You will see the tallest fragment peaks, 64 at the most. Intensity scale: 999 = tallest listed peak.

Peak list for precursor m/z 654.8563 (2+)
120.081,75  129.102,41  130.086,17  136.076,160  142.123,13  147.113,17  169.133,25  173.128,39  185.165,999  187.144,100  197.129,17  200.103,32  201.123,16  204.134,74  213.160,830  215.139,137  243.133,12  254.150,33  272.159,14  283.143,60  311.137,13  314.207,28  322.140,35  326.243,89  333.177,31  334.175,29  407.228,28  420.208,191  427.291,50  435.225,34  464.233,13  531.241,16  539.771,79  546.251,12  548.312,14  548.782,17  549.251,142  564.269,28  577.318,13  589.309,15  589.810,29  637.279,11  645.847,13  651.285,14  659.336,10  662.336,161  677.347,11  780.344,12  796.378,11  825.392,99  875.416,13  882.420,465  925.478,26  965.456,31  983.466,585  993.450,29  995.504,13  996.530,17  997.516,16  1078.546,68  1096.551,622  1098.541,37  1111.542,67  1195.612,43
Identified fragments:
mz,ion
147.113,y1+ +K
204.134,y2+ +G
333.177,y3+ +E
420.208,y4+ +S
549.251,y5+ +E
662.336,y6+ +L
825.392,y7+ +Y
882.420,y8+ +G
983.466,y9+ +T
1096.551,y10+ +L
548.782,y10++
1195.612,y11+ +V
213.160,b2+ +LV
326.243,b3+ +L
427.291,b4+ +T
129.102,y1-H2O+
130.086,y1-NH3+
531.241,y5-H2O+
965.456,y9-H2O+
1078.546,y10-H2O+
539.771,y10-H2O++
589.309,y11-H2O++
185.165,a2+
645.847,parent-H2O++
187.144,internal LT-CO
197.129,internal LT-H2O
215.139,internal LT
243.133,internal LE
254.150,internal LTG-H2O
272.159,internal LTG
314.207,internal VLT
322.140,internal TGY
334.175,internal GYL
435.225,internal LTGY
136.076,imm. Y
Sequences that fit: {"LVLTGYLESEGK": 0.99}
Calculated monoisotopic mass: 1307.6973 Da
Intensity explained: 88%
Cleavages seen: 11 of 11
Protein match: Apolipophorin (NEZAVI_LOCUS2652, A0A9P0E3J0)
Residues: 1441-1452
Organism: Nezara viridula
Residues whose order the peaks leave open: none

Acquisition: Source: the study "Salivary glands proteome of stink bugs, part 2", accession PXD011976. Organism of origin: Nezara viridula. The sample: material: salivary glands; sex and stage: mature female; extract: soluble protein extract, trypsin digest. The digesting enzyme was trypsin. The mass spectrometer used for acquisition was Q Exactive Plus.